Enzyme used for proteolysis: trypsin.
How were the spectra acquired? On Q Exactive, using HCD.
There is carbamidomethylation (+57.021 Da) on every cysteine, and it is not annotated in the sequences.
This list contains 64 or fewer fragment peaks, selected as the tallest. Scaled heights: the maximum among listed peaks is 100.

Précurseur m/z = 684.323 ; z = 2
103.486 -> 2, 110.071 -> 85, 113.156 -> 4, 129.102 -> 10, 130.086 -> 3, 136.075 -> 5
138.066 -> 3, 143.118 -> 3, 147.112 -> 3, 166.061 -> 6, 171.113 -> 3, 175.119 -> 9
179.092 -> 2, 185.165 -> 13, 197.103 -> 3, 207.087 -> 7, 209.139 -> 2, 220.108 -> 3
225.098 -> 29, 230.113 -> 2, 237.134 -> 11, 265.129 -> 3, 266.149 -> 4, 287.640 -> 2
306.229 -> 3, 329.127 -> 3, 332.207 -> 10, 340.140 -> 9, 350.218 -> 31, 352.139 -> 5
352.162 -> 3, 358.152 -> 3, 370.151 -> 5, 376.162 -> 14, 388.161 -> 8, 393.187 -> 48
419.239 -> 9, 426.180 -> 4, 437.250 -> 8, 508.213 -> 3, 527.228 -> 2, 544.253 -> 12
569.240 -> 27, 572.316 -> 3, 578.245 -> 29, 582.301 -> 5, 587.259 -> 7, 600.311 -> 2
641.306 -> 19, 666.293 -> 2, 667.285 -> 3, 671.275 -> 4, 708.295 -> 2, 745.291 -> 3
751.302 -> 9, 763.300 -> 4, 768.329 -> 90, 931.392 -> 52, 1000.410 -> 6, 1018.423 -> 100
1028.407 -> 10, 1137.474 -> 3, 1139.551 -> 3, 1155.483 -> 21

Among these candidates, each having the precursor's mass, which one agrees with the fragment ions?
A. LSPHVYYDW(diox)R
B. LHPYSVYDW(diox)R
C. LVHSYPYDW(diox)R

Option C. The counts of b and y ions that match are 4 for A, 4 for B and 12 for C.

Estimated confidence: strong
What each peak is: 175.119 -> y1; 393.187 -> y2; 508.213 -> y3; 671.275 -> y4; 768.329 -> y5; 931.392 -> y6; 1018.423 -> y7; 1155.483 -> y8; 578.245 -> y8(2+); 350.218 -> b3; 437.250 -> b4; 600.311 -> b5; 376.162 -> y2-NH3; 751.302 -> y5-NH3; 1000.410 -> y7-H2O; 1137.474 -> y8-H2O; 569.240 -> y8-H2O(2+); 332.207 -> b3-H2O; 419.239 -> b4-H2O; 582.301 -> b5-H2O; 185.165 -> a2; 572.316 -> a5; 197.103 -> int HS-CO; 207.087 -> int HS-H2O; 209.139 -> int VH-CO; 225.098 -> int HS; 237.134 -> int VH; 370.151 -> int HSY-H2O; 388.161 -> int HSY; 110.071 -> imm(H); 136.075 -> imm(Y)